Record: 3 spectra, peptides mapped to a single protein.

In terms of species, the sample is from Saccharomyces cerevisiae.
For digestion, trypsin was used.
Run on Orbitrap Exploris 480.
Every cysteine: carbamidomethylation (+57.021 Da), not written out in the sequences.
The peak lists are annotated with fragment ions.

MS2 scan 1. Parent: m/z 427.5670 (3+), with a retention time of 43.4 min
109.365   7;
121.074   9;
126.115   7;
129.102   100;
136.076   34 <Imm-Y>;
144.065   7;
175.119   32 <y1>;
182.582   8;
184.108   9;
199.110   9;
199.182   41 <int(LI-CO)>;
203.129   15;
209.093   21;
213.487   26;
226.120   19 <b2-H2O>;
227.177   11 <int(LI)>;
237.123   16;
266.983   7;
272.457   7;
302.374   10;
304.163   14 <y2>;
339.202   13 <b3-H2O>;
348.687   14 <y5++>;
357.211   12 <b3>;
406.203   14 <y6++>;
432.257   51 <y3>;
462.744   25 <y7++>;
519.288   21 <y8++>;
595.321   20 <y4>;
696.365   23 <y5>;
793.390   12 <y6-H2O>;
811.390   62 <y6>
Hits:
  DKLIDTYKER (0.99)

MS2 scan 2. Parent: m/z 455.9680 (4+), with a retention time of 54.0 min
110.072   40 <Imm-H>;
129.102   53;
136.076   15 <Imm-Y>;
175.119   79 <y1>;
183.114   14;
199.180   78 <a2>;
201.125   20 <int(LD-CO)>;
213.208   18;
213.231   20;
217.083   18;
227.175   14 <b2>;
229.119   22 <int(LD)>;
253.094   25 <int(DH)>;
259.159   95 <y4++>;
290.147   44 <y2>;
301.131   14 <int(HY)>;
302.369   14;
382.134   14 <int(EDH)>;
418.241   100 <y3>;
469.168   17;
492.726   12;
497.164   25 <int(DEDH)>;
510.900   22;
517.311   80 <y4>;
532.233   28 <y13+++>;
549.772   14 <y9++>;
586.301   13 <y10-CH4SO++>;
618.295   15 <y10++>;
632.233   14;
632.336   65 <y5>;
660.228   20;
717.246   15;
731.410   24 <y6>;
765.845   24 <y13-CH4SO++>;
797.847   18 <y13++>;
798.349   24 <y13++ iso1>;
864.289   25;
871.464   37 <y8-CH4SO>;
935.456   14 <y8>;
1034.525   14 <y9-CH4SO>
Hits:
  ILDEDHYGM[Oxidation]VDVKDR (0.99)

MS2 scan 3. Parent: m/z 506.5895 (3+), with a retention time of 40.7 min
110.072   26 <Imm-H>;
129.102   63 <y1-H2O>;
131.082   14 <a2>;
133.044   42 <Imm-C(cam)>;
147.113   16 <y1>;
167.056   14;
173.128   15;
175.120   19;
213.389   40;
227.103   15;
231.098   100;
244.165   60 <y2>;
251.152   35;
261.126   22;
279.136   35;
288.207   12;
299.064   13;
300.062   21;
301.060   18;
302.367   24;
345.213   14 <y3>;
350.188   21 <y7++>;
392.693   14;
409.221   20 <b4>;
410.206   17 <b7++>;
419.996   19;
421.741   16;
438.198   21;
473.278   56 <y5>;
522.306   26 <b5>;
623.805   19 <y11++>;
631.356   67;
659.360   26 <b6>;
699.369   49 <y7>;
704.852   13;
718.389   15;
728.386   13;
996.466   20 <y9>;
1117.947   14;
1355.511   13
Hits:
  ASIHLHCPEGATPK (0.99)

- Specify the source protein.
  Lon protease homolog, mitochondrial (PIM1, P36775).

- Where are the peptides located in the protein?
  DKLIDTYKER (524-533), ILDEDHYGMVDVKDR (595-609), ASIHLHCPEGATPK (998-1011).

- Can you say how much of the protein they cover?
  3% (39 of 1133 residues).